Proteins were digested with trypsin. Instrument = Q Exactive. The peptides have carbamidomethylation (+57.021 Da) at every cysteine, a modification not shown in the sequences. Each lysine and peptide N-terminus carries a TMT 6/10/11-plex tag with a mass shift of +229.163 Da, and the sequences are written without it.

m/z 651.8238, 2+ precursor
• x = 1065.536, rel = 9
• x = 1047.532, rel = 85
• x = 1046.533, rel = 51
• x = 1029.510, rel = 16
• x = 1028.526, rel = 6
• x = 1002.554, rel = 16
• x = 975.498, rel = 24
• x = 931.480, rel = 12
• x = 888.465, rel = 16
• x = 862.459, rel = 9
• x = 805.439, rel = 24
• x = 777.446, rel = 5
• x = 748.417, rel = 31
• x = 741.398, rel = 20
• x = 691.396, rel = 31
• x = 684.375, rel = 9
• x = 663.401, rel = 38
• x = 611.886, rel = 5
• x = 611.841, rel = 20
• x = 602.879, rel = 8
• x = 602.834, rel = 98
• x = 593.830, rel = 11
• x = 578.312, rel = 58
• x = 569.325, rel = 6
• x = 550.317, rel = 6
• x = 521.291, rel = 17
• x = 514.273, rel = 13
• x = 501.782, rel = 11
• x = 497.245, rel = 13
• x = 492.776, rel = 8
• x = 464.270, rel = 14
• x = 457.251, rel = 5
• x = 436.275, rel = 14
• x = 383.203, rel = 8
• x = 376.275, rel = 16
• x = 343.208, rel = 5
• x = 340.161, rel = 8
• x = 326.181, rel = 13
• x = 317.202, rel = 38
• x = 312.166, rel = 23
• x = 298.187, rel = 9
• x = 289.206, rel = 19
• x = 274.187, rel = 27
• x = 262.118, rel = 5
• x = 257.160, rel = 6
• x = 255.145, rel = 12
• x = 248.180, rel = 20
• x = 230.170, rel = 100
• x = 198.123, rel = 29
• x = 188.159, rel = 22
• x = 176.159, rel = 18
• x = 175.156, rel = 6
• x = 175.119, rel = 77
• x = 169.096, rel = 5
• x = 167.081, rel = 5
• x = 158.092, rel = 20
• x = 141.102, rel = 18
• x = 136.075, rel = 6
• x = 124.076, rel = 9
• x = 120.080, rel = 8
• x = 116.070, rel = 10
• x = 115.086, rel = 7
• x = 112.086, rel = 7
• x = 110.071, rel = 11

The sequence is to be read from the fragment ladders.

The precursor is at m/z 651.8238, its charge is 2+, and its neutral mass is 1301.633 Da.

For the b series, read from the N-terminus and start from a proton (1.007):
b1 317.202: +316.195 = S with the terminal +229.16
b2 464.270: +147.068 = F
b3 521.291: +57.021 = G
b4 578.312: +57.021 = G
b5 691.396: +113.084 = L/I
b6 748.417: +57.021 = G
b7 805.439: +57.022 = G
b8 862.459: +57.020 = G
Delta mass, final b ion to full peptide (MH+ minus water): 422.17 = a gap, left open

Result: SFGGLGGG[gap 422.17], incomplete where a mass is shown. I and L are not distinguished.

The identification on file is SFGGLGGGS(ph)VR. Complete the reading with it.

- S(ph)VR: calculated 422.168, observed 422.17
The peptide's calculated mass is 1301.633 Da.

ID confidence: 0.99
What each peak is: imm. R-NH3 112.086 | imm. F 120.080 | y1-NH3 158.092 | y1 175.119 | whole tag 230.170 | y2-NH3 257.160 | FGG internal 262.118 | y2 274.187 | a1 289.206 | b1 317.202 | y3-H3PO4 343.208 | a2 436.275 | y5-H3PO4 457.251 | b2 464.270 | y6-H3PO4 514.273 | b3 521.291 | a4 550.317 | b4 578.312 | precursor-H3PO4++ 602.834 | a5 663.401 | y8-H3PO4 684.375 | b5 691.396 | y9-H3PO4 741.398 | b6 748.417 | a7 777.446 | b7 805.439 | b8 862.459 | y10-H3PO4 888.465 | b9-H3PO4 931.480